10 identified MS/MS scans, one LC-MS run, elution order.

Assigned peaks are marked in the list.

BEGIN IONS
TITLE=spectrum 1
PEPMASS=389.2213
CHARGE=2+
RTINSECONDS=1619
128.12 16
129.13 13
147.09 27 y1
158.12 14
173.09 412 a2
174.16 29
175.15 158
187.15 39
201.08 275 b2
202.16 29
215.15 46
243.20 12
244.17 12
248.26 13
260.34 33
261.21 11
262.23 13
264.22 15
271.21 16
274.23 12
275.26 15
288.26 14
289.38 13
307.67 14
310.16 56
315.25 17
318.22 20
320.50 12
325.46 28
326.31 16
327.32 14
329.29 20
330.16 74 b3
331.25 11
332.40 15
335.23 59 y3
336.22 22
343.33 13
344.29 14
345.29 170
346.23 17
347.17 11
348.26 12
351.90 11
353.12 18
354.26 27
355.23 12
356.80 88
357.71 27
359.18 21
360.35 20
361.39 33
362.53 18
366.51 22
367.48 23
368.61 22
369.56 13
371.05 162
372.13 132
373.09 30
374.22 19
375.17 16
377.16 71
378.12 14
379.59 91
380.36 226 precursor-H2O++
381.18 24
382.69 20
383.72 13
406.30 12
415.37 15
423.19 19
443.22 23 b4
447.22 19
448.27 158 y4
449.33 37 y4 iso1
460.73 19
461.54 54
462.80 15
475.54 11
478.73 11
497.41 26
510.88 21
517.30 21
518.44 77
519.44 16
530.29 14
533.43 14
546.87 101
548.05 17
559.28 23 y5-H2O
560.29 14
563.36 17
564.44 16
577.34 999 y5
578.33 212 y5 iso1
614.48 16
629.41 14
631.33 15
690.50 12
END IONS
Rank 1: SLEISTK
Confidence: confident
Next best: n/a
Precursor mass error: +0.1 ppm | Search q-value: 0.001

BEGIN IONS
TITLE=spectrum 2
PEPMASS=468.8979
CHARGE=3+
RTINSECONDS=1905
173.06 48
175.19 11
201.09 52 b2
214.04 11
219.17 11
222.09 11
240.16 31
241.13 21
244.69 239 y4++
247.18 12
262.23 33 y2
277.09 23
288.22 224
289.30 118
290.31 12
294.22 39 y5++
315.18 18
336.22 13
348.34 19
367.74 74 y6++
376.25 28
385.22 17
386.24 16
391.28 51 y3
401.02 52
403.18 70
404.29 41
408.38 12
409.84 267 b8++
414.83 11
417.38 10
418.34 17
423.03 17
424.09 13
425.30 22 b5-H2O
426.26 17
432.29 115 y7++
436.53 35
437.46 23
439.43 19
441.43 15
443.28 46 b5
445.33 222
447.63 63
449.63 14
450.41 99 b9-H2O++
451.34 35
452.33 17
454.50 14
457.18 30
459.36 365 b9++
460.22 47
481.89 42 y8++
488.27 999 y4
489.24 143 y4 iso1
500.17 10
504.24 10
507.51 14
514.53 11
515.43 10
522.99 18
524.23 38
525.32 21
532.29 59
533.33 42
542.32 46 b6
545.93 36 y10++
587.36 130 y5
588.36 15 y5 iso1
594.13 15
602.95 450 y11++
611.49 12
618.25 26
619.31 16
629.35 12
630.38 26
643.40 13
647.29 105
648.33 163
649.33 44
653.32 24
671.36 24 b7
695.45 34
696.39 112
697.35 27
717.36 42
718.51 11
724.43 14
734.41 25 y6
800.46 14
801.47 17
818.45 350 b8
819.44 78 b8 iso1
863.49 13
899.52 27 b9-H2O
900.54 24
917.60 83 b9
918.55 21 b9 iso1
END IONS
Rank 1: TVNGAVEM[+15.9949]VPESR
Confidence: confident
Next best: n/a
Precursor mass error: +0.3 ppm | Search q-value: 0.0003 | Protein match: DNA-directed RNA polymerase subunit beta (rpoB, Q18CF1) | Organism: Clostridioides difficile

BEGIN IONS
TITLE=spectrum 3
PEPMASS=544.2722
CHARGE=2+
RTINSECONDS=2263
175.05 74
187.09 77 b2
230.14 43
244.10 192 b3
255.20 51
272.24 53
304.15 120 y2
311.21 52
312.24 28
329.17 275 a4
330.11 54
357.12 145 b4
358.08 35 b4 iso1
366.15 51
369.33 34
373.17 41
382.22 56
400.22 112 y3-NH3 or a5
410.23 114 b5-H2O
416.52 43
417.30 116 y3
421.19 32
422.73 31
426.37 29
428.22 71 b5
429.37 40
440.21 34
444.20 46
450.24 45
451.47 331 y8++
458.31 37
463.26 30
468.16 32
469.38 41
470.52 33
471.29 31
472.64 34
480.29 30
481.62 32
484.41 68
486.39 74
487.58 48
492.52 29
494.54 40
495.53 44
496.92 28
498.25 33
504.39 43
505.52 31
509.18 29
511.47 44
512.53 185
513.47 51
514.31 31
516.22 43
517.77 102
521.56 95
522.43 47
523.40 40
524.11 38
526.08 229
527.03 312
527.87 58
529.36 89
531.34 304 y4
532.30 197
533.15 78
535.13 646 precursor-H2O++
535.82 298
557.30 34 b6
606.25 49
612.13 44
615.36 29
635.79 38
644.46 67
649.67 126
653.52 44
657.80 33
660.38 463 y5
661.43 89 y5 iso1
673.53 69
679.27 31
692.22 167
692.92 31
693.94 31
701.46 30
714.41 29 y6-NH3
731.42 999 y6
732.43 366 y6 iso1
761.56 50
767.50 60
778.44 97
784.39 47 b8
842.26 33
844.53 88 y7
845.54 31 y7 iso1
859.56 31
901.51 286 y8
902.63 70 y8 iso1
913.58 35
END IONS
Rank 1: GEGLAENLER
Confidence: confident
Next best: n/a
Precursor mass error: -0.6 ppm | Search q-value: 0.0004

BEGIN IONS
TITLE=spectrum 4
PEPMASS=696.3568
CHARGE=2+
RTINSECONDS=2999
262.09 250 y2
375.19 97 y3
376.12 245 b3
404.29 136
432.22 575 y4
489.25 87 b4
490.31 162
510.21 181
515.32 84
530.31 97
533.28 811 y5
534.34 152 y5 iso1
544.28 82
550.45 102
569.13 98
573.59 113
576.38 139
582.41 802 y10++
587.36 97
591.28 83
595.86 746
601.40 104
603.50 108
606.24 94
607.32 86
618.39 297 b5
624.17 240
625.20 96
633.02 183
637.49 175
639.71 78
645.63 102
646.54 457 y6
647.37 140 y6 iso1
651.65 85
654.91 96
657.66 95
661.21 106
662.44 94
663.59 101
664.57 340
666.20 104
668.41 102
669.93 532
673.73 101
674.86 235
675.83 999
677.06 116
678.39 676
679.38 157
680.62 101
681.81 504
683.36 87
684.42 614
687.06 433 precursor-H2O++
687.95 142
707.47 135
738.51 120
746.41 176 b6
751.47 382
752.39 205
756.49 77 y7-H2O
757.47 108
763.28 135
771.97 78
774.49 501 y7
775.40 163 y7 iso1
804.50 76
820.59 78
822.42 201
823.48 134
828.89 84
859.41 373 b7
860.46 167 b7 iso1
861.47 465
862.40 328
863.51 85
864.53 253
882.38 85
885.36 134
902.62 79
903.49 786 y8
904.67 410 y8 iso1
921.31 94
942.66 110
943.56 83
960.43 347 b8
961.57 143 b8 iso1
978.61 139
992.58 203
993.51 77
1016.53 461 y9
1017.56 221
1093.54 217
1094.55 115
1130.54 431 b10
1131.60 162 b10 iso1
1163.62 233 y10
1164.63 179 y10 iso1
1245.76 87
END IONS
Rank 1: VEM[+15.9949]IEQITGIDK
Confidence: confident
Next best: n/a
Precursor mass error: -1.7 ppm | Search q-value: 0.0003

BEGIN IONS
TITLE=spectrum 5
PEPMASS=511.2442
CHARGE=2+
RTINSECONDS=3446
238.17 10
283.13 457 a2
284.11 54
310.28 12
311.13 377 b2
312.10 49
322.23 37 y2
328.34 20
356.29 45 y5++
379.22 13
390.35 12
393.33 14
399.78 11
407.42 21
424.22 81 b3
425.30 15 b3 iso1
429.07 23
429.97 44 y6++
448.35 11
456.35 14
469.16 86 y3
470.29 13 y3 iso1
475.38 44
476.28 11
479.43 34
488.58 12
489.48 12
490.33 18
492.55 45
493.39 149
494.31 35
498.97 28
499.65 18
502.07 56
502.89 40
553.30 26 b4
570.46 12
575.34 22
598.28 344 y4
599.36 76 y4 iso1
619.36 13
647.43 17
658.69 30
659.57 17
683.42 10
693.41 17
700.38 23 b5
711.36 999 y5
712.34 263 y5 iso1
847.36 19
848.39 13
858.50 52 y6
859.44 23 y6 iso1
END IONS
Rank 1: YFIEM[+15.9949]FR
Confidence: confident
Next best: n/a
Precursor mass error: -0.0 ppm | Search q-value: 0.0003

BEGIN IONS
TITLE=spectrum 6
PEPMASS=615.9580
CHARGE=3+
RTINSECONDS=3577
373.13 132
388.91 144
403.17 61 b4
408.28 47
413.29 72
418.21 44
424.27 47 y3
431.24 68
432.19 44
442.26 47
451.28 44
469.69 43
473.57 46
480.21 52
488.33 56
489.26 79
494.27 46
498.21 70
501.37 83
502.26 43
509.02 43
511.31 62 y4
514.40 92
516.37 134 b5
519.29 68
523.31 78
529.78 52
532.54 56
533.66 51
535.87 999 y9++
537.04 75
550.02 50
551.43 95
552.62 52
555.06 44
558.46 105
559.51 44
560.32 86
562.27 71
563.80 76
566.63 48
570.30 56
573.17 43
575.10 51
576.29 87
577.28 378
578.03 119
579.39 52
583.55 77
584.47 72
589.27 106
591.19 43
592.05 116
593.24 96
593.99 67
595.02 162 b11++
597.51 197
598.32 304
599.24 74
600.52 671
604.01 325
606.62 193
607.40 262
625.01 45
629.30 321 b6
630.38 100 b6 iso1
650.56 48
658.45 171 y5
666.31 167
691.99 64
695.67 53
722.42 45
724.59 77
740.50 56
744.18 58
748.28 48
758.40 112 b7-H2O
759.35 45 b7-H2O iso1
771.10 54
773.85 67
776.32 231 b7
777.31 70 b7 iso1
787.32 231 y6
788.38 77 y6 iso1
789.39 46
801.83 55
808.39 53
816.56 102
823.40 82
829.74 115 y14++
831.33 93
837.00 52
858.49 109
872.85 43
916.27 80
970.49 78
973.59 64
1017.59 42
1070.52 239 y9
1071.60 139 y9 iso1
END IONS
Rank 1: TSDVLLM[+15.9949]PGEEFSYNK
Confidence: confident
Next best: n/a
Precursor mass error: +1.0 ppm | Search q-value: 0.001

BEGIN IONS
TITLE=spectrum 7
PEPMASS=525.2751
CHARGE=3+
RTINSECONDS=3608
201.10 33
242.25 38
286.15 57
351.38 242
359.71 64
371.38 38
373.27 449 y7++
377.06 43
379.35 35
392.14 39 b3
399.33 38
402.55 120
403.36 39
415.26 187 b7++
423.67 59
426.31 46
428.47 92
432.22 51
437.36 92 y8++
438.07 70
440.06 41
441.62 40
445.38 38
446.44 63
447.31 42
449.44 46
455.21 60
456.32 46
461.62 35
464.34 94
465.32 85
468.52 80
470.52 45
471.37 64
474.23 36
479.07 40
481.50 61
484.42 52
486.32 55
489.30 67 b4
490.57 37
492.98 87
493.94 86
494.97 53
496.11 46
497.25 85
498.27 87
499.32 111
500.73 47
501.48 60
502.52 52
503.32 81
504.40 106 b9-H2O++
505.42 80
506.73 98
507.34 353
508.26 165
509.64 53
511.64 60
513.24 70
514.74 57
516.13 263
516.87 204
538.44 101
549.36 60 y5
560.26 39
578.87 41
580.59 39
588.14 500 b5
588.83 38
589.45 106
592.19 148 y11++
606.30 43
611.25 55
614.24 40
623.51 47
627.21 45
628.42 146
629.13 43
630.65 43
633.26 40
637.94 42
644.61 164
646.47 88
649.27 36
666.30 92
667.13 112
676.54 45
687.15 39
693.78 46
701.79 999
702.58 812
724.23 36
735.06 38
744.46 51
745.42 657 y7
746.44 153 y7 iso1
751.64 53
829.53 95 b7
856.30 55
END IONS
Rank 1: YDLPVIQPVDETGK
Confidence: fairly confident
Next best: n/a
Precursor mass error: -0.0 ppm | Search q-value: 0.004 | Protein match: Isoleucine--tRNA ligase (ileS, A0A9X8WQD8) | Organism: Clostridioides difficile

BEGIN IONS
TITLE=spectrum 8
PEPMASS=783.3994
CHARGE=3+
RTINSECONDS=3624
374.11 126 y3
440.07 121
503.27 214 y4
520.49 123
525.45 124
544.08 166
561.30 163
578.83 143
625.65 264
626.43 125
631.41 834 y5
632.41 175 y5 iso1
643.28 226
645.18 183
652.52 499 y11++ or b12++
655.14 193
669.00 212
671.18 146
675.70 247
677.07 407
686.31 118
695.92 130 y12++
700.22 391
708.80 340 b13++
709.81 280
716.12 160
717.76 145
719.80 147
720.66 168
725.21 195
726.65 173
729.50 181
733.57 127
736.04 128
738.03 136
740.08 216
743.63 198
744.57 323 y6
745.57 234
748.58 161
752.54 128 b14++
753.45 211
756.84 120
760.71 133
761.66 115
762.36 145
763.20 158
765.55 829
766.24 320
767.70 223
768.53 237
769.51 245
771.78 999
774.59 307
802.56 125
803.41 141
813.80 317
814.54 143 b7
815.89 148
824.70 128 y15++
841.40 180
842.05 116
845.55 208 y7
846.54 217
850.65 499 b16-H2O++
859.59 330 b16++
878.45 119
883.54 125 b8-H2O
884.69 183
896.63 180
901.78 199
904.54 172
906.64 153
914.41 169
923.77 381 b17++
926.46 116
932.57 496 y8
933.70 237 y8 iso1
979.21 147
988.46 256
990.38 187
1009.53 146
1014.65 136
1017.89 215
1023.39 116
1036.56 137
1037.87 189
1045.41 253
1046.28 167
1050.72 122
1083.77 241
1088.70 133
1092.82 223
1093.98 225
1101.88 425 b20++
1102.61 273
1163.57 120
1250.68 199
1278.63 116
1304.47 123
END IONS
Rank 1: ELESNKLSGSEELSTLQENIK
Confidence: confident
Next best: n/a
Precursor mass error: +0.4 ppm | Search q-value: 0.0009 | Protein match: Chromosome partition protein Smc (smc, A0AB74R098) | Organism: Clostridioides difficile

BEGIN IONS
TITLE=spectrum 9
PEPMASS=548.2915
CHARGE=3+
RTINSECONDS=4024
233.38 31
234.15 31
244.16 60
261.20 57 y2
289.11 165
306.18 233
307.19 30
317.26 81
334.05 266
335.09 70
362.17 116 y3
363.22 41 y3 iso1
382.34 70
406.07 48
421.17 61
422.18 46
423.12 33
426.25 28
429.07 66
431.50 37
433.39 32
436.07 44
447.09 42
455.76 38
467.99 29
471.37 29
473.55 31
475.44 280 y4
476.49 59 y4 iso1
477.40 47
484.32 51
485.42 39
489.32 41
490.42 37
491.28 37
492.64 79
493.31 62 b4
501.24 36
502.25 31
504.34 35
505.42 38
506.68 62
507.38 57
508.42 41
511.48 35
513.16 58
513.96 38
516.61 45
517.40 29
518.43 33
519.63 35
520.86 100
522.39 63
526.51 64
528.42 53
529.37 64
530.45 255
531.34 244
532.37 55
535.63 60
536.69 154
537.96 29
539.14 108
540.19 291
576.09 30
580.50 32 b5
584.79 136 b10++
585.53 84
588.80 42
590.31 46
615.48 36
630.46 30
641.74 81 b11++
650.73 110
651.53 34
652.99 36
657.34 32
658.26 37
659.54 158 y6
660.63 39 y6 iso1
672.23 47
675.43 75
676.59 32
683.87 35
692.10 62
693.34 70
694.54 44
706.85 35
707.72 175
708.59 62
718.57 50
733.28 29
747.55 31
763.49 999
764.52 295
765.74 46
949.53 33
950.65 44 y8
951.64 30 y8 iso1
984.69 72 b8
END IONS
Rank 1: YISESIYQLAITNK
Confidence: fairly confident
Next best: n/a
Precursor mass error: -5.3 ppm | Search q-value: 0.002

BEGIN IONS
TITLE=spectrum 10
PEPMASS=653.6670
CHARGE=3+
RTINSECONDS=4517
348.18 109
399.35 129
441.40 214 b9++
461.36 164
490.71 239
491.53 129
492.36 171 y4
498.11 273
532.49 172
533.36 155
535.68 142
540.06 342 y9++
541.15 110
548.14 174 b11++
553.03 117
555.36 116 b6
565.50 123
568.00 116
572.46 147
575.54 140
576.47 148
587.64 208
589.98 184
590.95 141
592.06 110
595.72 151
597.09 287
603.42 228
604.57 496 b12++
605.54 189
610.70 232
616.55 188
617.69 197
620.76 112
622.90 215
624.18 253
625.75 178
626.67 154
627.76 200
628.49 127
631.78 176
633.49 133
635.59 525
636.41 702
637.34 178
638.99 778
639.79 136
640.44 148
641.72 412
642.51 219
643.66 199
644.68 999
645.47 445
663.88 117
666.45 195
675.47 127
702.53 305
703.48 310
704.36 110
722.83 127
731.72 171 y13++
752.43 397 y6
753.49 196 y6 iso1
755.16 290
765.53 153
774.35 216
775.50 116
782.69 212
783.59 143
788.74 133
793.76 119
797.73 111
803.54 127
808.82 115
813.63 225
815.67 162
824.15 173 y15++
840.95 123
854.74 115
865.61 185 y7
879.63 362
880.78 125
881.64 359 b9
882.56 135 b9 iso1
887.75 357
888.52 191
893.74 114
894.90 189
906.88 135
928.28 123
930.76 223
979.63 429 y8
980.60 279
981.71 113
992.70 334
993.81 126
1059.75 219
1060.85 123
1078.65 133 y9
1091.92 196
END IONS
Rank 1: AIQNAGINVVNLLM[+15.9949]DDDK
Confidence: confident
Next best: n/a
Precursor mass error: +0.7 ppm | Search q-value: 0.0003 | Protein match: DNA-directed RNA polymerase subunit beta (rpoB, Q18CF1) | Organism: Clostridioides difficile

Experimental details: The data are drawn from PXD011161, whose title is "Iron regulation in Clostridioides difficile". The material is from Clostridioides difficile 050-P50-2011. Peptides were generated by digestion with trypsin. Run on LTQ Orbitrap Elite, fragmented with CID. Fragment m/z values are accurate only to about 0.5.